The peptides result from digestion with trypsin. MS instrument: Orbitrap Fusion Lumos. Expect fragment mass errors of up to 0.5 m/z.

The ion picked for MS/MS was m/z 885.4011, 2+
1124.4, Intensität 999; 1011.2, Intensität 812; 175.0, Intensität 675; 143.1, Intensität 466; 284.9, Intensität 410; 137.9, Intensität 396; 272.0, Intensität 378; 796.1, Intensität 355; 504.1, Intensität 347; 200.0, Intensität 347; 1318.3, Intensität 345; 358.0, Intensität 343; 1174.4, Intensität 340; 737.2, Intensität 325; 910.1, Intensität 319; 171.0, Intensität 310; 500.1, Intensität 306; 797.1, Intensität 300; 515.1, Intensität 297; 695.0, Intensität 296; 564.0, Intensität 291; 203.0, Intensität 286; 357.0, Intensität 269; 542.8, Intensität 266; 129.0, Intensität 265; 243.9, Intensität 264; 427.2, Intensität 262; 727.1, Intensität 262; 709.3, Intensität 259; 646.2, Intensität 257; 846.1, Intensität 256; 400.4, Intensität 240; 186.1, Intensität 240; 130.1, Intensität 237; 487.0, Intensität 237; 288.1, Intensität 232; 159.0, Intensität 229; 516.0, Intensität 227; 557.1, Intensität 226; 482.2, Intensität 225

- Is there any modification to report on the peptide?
  No modifications to list.

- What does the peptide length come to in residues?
  Residues: 15.

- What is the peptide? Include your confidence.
  1. SDSENILTNYENQSR [0.99]

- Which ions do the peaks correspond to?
  - y1 or a2, 175.0
- b2, 203.0
- y2-H2O, 243.9
- b3-H2O, 272.0
- y4-NH3, 487.0
- y4, 504.1
- b5-H2O, 515.1
- b6, 646.2
- y6, 796.1
- y7, 910.1
- y8, 1011.2
- y9, 1124.4

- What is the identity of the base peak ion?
  m/z 1124.4 corresponds to y9, i.e. the last 9 residues (LTNYENQSR), charge 1+.

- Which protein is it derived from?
  Dystonin (DST, Q03001), residues 2149 to 2163.

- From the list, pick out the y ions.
  y4, y6, y7, y8 and y9.

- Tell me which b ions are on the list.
  b2 and b6.